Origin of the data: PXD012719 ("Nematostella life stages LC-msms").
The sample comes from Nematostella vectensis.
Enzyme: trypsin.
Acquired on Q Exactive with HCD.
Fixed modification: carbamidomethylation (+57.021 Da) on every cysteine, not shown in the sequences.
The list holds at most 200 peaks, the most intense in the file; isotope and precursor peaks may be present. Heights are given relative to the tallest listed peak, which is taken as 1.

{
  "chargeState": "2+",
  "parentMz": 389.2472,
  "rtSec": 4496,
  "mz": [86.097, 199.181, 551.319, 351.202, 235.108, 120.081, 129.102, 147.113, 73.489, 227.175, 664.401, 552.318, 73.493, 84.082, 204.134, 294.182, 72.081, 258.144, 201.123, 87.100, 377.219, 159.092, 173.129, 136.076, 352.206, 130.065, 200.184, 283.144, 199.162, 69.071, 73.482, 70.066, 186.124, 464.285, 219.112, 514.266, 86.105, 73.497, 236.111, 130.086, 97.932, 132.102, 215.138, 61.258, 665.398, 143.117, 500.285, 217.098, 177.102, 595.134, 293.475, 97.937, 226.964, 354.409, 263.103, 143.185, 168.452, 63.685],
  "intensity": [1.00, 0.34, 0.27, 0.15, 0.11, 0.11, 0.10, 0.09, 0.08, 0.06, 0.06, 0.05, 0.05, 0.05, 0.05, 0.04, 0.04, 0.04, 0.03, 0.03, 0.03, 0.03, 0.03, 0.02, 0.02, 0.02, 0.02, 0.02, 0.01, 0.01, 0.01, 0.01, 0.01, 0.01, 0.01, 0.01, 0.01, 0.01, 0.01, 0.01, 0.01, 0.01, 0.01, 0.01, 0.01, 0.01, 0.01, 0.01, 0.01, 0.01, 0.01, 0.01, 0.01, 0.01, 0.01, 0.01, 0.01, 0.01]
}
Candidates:
- IISIGFK: confident
Chemical formula: C38H64N8O9; Monoisotopic mass: 776.4796 Da; Mass error: +0.3 ppm; Matched intensity: 79%; Cleavages seen: 6 of 6; Protein's organism: Nematostella vectensis; Observed mass: 776.480 Da; Order not fixed by the main ion series: none
Fragment assignments: immonium K-NH3 (84.082) | immonium L/I (86.097) | immonium L/I 13C (87.100) | immonium F (120.081) | y1-H2O (129.102) | y1-NH3 (130.086) | y1 (147.113) | internal-IS-CO (173.129) | a2 (199.181) | a2 13C (200.184) | internal-IS (201.123) | b2 (227.175) | internal-SIG (258.144) | y2 (294.182) | y3 (351.202) | y3 13C (352.206) | y4 (464.285) | y5 (551.319) | y5 13C (552.318) | y6 (664.401)